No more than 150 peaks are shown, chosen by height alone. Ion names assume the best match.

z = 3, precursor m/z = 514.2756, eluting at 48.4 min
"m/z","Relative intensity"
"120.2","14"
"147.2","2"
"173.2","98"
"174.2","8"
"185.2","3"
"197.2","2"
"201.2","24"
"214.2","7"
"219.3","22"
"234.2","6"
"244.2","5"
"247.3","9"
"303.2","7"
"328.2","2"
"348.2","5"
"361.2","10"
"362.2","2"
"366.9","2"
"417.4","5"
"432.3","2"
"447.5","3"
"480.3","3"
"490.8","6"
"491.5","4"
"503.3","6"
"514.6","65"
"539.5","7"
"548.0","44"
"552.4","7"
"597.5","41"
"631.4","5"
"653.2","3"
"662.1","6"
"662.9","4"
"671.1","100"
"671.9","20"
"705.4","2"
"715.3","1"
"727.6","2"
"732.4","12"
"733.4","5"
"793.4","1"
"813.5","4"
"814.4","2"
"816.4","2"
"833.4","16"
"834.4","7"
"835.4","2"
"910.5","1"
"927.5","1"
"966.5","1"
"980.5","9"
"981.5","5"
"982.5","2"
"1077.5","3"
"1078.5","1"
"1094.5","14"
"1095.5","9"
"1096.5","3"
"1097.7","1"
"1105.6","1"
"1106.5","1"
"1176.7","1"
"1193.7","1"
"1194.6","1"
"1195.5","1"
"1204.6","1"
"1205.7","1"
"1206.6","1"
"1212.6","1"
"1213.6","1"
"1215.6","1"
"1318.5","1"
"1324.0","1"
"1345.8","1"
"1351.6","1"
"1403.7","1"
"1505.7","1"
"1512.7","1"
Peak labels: 147.2 (y1); 303.2 (y2); 432.3 (y3); 503.3 (y4); 631.4 (y5); 732.4 (y6); 833.4 (y7); 417.4 (y7++); 980.5 (y8); 490.8 (y8++); 1094.5 (y9); 548.0 (y9++); 597.5 (y10++); 671.1 (y11++); 201.2 (b2); 348.2 (b3); 910.5 (b8); 1077.5 (y9-NH3); 662.1 (y11-H2O++); 173.2 (a2); 120.2 (imm(F)); 733.4 (y6 isotope); 834.4 (y7 isotope); 981.5 (y8 isotope); 1078.5 (y9-NH3 isotope); 1095.5 (y9 isotope)
Assignment: SLFVNFTTQAERK
Assignment confidence: 99%
Intensity explained: 67%
Backbone bonds with an ion: 11 of 12
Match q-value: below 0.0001
From protein: Protein furry homolog (Fry, E9Q8I9)
Species: Mus musculus

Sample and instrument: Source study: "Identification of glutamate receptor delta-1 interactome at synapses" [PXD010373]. In terms of species, the sample is from Mus musculus. Experimental condition: strain: Swiss; material: brain synaptic membrane fraction; time: postnatal day 15; extract: immunoprecipitation, on-bead tryptic digest. Enzyme used for proteolysis: trypsin. Run on Orbitrap Fusion Lumos, fragmented with HCD. Low-resolution MS/MS; allow 0.5 m/z on fragment masses.